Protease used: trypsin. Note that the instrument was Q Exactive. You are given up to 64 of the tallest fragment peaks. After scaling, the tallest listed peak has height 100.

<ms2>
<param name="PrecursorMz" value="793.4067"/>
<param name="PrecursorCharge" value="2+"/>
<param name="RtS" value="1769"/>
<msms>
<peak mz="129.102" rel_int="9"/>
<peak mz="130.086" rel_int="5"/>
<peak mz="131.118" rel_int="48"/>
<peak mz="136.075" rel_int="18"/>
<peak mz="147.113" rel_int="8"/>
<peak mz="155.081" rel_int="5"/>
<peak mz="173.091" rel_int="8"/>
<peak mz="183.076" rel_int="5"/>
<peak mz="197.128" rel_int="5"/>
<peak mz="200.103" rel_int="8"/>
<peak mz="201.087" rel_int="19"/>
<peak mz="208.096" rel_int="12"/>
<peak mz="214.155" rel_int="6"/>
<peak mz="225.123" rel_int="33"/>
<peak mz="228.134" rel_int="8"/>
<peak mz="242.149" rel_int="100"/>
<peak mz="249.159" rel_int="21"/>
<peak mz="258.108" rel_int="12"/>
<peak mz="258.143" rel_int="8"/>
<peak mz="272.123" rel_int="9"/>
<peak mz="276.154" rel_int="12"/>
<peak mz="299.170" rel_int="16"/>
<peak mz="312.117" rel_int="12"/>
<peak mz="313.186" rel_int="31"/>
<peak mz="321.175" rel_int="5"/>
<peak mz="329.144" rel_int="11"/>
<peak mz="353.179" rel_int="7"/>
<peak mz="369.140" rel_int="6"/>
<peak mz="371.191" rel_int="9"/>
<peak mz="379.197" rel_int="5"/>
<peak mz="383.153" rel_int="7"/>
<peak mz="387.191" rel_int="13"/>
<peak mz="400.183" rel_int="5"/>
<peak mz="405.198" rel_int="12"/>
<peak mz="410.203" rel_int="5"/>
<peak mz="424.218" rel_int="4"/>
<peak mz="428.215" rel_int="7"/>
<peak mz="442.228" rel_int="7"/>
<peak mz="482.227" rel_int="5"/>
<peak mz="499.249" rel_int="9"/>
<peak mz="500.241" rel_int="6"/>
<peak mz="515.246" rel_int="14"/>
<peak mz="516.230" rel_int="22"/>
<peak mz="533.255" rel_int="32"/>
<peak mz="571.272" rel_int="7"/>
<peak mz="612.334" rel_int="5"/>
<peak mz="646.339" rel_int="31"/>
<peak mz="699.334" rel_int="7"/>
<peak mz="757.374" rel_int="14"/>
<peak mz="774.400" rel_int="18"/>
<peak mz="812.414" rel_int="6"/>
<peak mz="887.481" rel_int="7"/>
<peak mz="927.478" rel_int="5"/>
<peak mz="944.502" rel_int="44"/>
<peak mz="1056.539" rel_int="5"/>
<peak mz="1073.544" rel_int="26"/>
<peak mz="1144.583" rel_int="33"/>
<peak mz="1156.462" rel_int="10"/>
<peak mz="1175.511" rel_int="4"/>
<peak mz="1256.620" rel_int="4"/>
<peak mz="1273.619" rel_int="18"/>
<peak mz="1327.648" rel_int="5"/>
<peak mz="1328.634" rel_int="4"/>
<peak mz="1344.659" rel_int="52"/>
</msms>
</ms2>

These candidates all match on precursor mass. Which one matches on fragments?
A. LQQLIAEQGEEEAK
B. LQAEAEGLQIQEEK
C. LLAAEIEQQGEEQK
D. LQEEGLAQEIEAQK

Choice B (LQAEAEGLQIQEEK).

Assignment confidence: very high, 99%
Labelled peaks: b2 242.149, y12 1344.659, y8 944.502, y10 1144.583, b2-NH3 225.123, y4 533.255, b3 313.186, y5 646.339, y9 1073.544, y4-NH3 516.230, internal AE 201.087, y11 1273.619, y6 774.400, internal GLQ 299.170, y6-NH3 757.374, y4-H2O 515.246, y3-H2O 387.191, internal QE 258.108, y3 405.198, y2 276.154, internal QAE 329.144, internal AEA 272.123, y1-H2O 129.102, internal QIQE 499.249, internal IQE 371.191, y2-H2O 258.143, y1 147.113, internal QA 200.103, internal AE-CO 173.091, internal EGLQ 428.215, b4 442.228, b7 699.334, y7 887.481, internal IQE-H2O 353.179, a2 214.155, b8 812.414, y1-NH3 130.086, internal AE-H2O 183.076, internal QAEA 400.183, y8-NH3 927.478, b4-H2O 424.218